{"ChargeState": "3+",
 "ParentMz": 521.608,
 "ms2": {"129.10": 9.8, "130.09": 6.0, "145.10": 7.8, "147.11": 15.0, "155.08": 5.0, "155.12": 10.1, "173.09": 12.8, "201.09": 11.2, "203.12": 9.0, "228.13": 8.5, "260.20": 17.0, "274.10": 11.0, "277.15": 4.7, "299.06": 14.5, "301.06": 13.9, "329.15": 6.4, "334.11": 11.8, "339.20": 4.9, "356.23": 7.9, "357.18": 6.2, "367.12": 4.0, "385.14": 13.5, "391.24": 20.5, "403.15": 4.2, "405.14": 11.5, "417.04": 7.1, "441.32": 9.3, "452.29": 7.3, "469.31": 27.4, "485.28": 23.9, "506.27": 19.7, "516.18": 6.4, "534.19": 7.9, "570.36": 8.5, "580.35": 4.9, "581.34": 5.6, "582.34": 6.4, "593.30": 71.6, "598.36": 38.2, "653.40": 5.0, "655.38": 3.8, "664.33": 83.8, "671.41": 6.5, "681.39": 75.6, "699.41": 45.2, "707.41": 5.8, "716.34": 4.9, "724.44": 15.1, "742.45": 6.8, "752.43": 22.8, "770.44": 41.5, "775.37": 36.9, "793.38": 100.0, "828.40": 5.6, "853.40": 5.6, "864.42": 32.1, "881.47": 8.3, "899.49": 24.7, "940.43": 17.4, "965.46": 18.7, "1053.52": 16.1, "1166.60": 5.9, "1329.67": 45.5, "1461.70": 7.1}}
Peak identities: y1 147.11, y2 260.20, y3 391.24, y4 506.27, y5 593.30, y6 664.33, y7 793.38, y8 864.42, y9 965.46, b3 356.23, b4 469.31, b5 598.36, b6 699.41, b7 770.44, b8 899.49, y1-H2O 129.10, y1-NH3 130.09, y7-H2O 775.37, b3-NH3 339.20, b4-NH3 452.29, b5-H2O 580.35, b5-NH3 581.34, b6-H2O 681.39, b7-H2O 752.43, b8-H2O 881.47, a4 441.32, a5 570.36, a6 671.41, a7 742.45, internal-TA-CO 145.10, internal-TA-H2O 155.08, internal-TA 173.09, internal-AE 201.09, internal-IN 228.13, internal-ASD 274.10, internal-SDM 334.11, internal-NLE 357.18, internal-EASD 403.15, internal-ASDM 405.14
Call: KINLETAEASDMIK
Match confidence: confident
Runners-up: none
PTMs: none | Molecular formula: C66H115N17O24S | Calculated mass: 1561.8022 Da | Intensity explained: 77% | Bond coverage: 11 of 13 | Taxon: Trichoplusia ni | Observed mass: 1561.802 Da | Stretches of unproven order: K1-N3

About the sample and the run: Species listed for the study: Spodoptera frugiperda and Trichoplusia ni. Sample details: strain: High Five; material: cells; extract: tryptic peptides, high pH reversed-phase prefractionated; method: MaxQuant Andromeda peak list, HCD FTMS. The protease here was trypsin. The peak lists were processed by MaxQuant, which moves fragments of known charge to their 1+ m/z.